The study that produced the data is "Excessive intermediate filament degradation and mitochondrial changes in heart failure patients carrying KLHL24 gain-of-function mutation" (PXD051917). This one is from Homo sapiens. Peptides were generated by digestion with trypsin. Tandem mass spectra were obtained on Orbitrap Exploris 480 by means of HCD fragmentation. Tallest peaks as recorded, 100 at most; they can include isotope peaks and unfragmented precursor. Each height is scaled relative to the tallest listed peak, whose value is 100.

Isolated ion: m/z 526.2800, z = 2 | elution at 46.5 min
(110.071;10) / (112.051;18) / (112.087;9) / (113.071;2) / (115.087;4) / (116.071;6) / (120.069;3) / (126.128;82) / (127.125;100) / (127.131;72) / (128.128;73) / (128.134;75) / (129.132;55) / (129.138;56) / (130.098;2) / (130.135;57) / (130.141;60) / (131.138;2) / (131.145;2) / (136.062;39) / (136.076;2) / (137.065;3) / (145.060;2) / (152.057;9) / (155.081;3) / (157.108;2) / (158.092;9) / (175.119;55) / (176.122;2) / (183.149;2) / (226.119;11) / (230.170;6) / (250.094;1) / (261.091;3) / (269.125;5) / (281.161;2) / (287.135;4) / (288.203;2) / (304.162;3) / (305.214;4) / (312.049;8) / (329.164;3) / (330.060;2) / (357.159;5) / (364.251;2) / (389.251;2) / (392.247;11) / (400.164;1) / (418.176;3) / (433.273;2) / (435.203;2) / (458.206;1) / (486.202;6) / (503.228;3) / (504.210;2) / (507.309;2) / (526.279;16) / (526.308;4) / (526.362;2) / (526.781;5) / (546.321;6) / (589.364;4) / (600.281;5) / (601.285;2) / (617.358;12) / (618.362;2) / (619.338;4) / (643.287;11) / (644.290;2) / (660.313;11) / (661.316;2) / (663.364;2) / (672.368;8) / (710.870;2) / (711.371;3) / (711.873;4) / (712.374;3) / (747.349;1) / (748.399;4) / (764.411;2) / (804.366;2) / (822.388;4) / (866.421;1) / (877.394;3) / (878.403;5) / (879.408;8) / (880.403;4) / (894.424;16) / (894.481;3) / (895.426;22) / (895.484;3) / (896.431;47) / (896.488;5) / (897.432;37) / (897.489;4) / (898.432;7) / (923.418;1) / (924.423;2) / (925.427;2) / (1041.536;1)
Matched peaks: 175.119 y1 +R, 304.162 y2 +E, 435.203 y3 +M, 660.313 y6 +PGA, 392.247 b1 +[+304.2071]-S, 546.321 b3 +PG, 617.358 b4 +A, 748.399 b5 +M, 157.108 y1-H2O, 158.092 y1-NH3, 287.135 y2-NH3, 418.176 y3-NH3, 643.287 y6-NH3, 364.251 a1, 589.364 a4, 526.279 precursor^2, 226.119 internal-PGA, 357.159 internal-PGAM, 486.202 internal-PGAME, 112.087 immonium R-NH3, 305.214 intact tag, 126.128 reporter ion, 127.125 reporter ion, 127.131 reporter ion, 128.128 reporter ion, 128.134 reporter ion, 129.132 reporter ion, 129.138 reporter ion, 130.135 reporter ion, 130.141 reporter ion, 131.138 reporter ion, 131.145 reporter ion, 176.122 y1+i, 526.781 precursor^2+i, 618.362 b4+i, 644.290 y6-NH3+i, 661.316 y6+i
Possible identities:
1. [+304.2071]-SPGAMER | secure, 99%
PTMs: a TMTpro tag on the N-terminus | Elemental formula: C37[13C]7H75N11[15N]2O14S | Calculated monoisotopic mass: 1050.5453 Da | Precursor error: +0.2 ppm | Bond coverage: 5 of 6 | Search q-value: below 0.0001 | Protein match: Focal adhesion kinase 1 (PTK2, Q05397) | Residues: 29-35 | Taxon: Homo sapiens | Observed mass: 1050.545 Da | Order taken from the database: P2-G3